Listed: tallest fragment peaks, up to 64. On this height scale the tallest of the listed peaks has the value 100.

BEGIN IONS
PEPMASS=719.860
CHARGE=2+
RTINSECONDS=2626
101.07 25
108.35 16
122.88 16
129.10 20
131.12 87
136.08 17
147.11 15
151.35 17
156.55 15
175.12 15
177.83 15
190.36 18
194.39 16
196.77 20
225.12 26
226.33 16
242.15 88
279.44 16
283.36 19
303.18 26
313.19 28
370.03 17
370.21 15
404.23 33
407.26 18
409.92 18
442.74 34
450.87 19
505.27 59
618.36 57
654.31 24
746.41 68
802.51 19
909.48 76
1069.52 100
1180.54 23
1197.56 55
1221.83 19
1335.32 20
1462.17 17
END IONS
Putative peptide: LQQC[+57.0215]YQLTTAGR
Estimated confidence: secure, 99%
Molecular formula: C60H99N19O20S
Calculated monoisotopic mass: 1437.7034 Da
Matched intensity: 58%
Bonds covered: 9 of 11
Organism: Dicentrarchus labrax
Order not fixed by the main ion series: L1-Q2, A10-G11
Fragment ions: 101.07 is Imm-Q, 136.08 is Imm-Y, 175.12 is y1, 225.12 is b2-NH3, 242.15 is b2, 303.18 is y3, 370.21 is b3, 404.23 is y4, 505.27 is y5, 618.36 is y6, 654.31 is y11-H2O++, 746.41 is y7, 909.48 is y8, 1069.52 is y9, 1180.54 is y10-NH3, 1197.56 is y10

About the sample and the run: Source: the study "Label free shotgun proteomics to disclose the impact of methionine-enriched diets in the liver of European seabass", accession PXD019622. The specimen is from Dicentrarchus labrax. Sample conditions: material: liver; time: 85 days of feeding. Enzyme: trypsin. Tandem mass spectra were obtained on Q Exactive.